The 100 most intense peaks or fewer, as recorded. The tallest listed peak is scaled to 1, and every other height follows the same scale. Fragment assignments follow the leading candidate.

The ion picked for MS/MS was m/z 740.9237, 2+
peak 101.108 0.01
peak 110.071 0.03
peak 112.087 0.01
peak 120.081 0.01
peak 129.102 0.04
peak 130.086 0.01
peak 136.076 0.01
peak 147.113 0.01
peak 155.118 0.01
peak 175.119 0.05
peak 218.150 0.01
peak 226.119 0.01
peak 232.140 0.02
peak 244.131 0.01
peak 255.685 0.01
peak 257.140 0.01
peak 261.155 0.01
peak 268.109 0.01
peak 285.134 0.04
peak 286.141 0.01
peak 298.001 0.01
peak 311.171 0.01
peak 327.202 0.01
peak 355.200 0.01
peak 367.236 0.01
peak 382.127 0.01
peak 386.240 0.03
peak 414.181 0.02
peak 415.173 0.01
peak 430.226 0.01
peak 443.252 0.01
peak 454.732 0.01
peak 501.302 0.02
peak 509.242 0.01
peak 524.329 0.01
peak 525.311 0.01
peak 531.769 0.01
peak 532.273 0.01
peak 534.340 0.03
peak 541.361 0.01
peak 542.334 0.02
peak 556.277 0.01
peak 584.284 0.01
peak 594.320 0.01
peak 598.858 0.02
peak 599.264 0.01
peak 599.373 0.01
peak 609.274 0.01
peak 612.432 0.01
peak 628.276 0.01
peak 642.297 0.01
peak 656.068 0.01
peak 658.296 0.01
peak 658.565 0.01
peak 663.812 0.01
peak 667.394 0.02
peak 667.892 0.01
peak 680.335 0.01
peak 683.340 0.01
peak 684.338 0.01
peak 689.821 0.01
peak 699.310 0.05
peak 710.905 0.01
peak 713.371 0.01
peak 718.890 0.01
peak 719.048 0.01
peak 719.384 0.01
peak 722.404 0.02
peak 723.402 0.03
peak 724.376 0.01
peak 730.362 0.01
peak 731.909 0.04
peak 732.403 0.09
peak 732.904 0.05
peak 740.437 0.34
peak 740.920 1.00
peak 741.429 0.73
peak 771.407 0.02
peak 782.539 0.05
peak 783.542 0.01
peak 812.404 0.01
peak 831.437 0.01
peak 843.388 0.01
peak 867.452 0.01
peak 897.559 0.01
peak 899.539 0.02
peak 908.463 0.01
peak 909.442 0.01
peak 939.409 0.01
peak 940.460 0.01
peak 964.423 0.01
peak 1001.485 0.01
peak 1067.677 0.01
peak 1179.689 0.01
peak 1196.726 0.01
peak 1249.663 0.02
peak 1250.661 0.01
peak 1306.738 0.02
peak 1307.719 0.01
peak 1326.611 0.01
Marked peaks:
175.119 y(1) +R
541.361 y(4) +PLR
782.539 y(6) +IK
897.559 y(7) +D
1067.677 y(9) +GI
534.340 y(9)++
1196.726 y(10) +E
598.858 y(10)++
667.394 y(11)++ +H
285.134 b(2) +FH
414.181 b(3) +E
584.284 b(5) +GI
699.310 b(6) +D
812.404 b(7) +I
1306.738 b(11)
524.329 y(4)-NH3
1179.689 y(10)-NH3
257.140 a(2)
731.909 precursor-H2O++
732.403 precursor-NH3++
286.141 internal-GID
101.108 immonium K
110.071 immonium H
112.087 immonium R-NH3
120.081 immonium F
667.892 y(11)++ 13C
732.904 precursor-NH3++ 13C
783.542 y(6) 13C
Sequence: FHEGIDIKPLRR (firm, 99%)
Modified residues: none
Elemental formula: C67H109N21O17
Theoretical neutral mass: 1479.8310 Da
Precursor error: +1.2 ppm
Protein match: Peptidase M23 (Amuc_0465, B2UNJ1)
Residues: 84-95
Species: Akkermansia muciniphila
Order not fixed by the main ion series: G4-I5, P9-R11

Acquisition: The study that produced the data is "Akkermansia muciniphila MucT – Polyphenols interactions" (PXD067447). The analysed material came from Akkermansia muciniphila ATCC BAA-835. Conditions of this sample: strain: MucT (ATCC BAA-835); material: cells; medium: basal medium; treatment: vehicle control; time: 21 h. The sample was digested using trypsin. Note that the data were acquired on Orbitrap Exploris 480 with HCD fragmentation.